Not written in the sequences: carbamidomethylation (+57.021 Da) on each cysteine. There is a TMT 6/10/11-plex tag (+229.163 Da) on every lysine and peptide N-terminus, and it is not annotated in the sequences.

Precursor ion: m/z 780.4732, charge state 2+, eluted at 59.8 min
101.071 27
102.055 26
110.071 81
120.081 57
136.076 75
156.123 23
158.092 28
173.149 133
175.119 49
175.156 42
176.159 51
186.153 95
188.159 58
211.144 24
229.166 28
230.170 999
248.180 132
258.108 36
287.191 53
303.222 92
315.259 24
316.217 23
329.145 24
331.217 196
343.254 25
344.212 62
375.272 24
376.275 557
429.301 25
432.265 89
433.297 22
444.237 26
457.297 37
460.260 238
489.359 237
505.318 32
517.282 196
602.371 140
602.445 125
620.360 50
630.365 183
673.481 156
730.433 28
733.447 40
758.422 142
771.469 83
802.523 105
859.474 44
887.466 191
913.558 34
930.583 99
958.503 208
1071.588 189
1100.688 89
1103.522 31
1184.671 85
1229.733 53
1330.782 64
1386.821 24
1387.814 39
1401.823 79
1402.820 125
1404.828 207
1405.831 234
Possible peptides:
1. TEGIQEALLK | almost certain, 99%
Elemental formula: C64[13C]8H124N14[15N]2O21
Monoisotopic mass: 1558.9336 Da
Mass error: -1.1 ppm
Bond coverage: 9 of 9
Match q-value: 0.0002
From protein: Uncharacterized protein (LOC100534459, I3JKA2)
Protein positions: 666-675
Species: Oreochromis niloticus
Neutral mass: 1558.932 Da
Order not shown by the fragments: none
Ion assignments: 101.071 [imm. Q] | 102.055 [imm. E] | 230.170 [tag ion] | 258.108 [internal-QE] | 303.222 [a1] | 329.145 [internal-QEA] | 331.217 [b1] | 376.275 [y1] | 432.265 [a2] | 460.260 [b2] | 489.359 [y2] | 517.282 [b3] | 602.371 [a4] | 602.445 [y3] | 630.365 [b4] | 673.481 [y4] | 730.433 [a5] | 758.422 [b5] | 771.469 [precursor-18^2] | 802.523 [y5] | 859.474 [a6] | 887.466 [b6] | 913.558 [y6-17] | 930.583 [y6] | 958.503 [b7] | 1071.588 [b8] | 1100.688 [y8] | 1184.671 [b9] | 1229.733 [y9]

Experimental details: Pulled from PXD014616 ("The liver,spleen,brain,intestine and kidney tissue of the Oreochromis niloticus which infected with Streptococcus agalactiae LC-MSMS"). Sample: Oreochromis niloticus niloticus. For digestion, trypsin was used. Setup: Q Exactive, HCD.